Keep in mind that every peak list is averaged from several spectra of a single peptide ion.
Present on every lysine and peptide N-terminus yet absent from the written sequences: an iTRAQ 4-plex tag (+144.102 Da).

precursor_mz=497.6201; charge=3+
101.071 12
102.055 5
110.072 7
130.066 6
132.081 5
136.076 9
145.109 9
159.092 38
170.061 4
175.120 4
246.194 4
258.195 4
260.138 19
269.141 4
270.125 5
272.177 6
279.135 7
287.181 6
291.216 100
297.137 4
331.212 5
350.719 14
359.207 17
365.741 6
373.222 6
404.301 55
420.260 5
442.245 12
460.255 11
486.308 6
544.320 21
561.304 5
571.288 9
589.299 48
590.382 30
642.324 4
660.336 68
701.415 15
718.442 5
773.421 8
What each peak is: 101.07 -> Q immonium | 102.06 -> E immonium | 145.11 -> intact tag | 159.09 -> W immonium | 260.14 -> b1 | 287.18 -> y3-NH3^2 | 291.22 -> y1 | 331.21 -> a2 | 359.21 -> b2 | 404.30 -> y2 | 442.25 -> b3-H2O | 460.26 -> b3 | 561.30 -> a4 | 571.29 -> b4-H2O | 589.30 -> b4 | 590.38 -> y3 | 642.32 -> b5-H2O | 660.34 -> b5 | 701.42 -> y4-NH3 | 718.44 -> y4 | 773.42 -> b6
Leading candidate: DVTEAIQWIK 99%
Monoisotopic mass: 1489.8384 Da; Backbone bonds with an ion: 9 of 9

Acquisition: Material from Plasmodium falciparum was analysed. Note that fragmentation was by HCD.